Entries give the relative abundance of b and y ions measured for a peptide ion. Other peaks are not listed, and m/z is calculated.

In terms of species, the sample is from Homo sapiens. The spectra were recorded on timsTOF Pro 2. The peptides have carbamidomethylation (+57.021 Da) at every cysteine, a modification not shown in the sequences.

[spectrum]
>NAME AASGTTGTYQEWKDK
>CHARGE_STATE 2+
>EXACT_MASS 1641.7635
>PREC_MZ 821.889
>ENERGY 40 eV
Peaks
• 262.140 → 100 "y2",
• 388.183 → 59 "b5",
• 390.235 → 88 "y3",
• 546.252 → 67 "b7",
• 576.314 → 35 "y4",
• 647.299 → 49 "b8",
• 705.357 → 47 "y5",
• 810.363 → 53 "b9",
• 833.415 → 38 "y6",
• 996.479 → 76 "y7",
• 1154.548 → 54 "y9",
• 1253.543 → 47 "b12",
• 1255.595 → 77 "y10",
• 1356.643 → 13 "y11",
• 1413.664 → 60 "y12",
• 1500.697 → 18 "y13"

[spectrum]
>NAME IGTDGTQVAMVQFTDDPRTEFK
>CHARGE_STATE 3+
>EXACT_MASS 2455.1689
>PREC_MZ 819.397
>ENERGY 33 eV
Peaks
• 294.181 → 50 "y2",
• 387.187 → 55 "b4",
• 389.216 → 100 "y6++",
• 444.209 → 50 "b5",
• 446.730 → 76 "y7++",
• 504.243 → 58 "y8++",
• 545.257 → 10 "b6",
• 554.767 → 49 "y9++",
• 628.301 → 43 "y10++",
• 673.315 → 20 "b7",
• 692.331 → 26 "y11++",
• 741.865 → 42 "y12++",
• 772.384 → 22 "b8",
• 777.425 → 66 "y6",
• 807.385 → 92 "y13++",
• 842.904 → 89 "y14++",
• 843.421 → 64 "b9",
• 892.438 → 66 "y15++",
• 892.452 → 54 "y7",
• 956.467 → 63 "y16++",
• 1006.991 → 55 "y17++",
• 1007.479 → 67 "y8",
• 1035.502 → 45 "y18++",
• 1073.530 → 36 "b11",
• 1082.005 → 52 "b20++",
• 1093.015 → 83 "y19++",
• 1108.527 → 44 "y9",
• 1143.539 → 46 "y20++",
• 1155.539 → 56 "b21++",
• 1172.050 → 97 "y21++",
• 1255.595 → 30 "y10"

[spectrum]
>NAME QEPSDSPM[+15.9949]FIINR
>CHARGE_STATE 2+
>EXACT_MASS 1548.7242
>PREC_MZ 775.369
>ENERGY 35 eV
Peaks
• 258.108 → 100 "b2",
• 289.162 → 71 "y2",
• 355.161 → 76 "b3",
• 402.246 → 52 "y3",
• 515.330 → 85 "y4",
• 557.220 → 71 "b5",
• 662.398 → 77 "y5",
• 809.434 → 51 "y6",
• 906.487 → 74 "y7",
• 993.519 → 48 "y8",
• 1108.546 → 66 "y9",
• 1148.493 → 26 "b10",
• 1195.578 → 54 "y10",
• 1292.630 → 57 "y11"

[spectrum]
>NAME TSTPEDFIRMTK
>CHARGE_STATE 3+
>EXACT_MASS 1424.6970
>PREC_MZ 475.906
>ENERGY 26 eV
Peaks
• 535.302 → 12 "y4",
• 568.792 → 100 "y9++",
• 619.316 → 83 "y10++",
• 648.386 → 81 "y5",
• 795.455 → 38 "y6",
• 910.482 → 48 "y7",
• 1039.524 → 53 "y8"

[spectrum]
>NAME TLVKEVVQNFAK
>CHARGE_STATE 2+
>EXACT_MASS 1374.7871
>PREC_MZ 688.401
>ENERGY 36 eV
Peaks
• 218.150 → 62 "y2",
• 314.207 → 74 "b3",
• 365.218 → 70 "y3",
• 442.302 → 11 "b4",
• 479.261 → 51 "y4",
• 571.345 → 73 "b5",
• 607.320 → 46 "y5",
• 670.413 → 59 "b6",
• 706.388 → 73 "y6",
• 769.482 → 45 "b7",
• 805.457 → 98 "y7",
• 897.540 → 27 "b8",
• 934.499 → 100 "y8",
• 1011.583 → 44 "b9",
• 1062.594 → 54 "y9",
• 1158.652 → 45 "b10",
• 1161.663 → 47 "y10"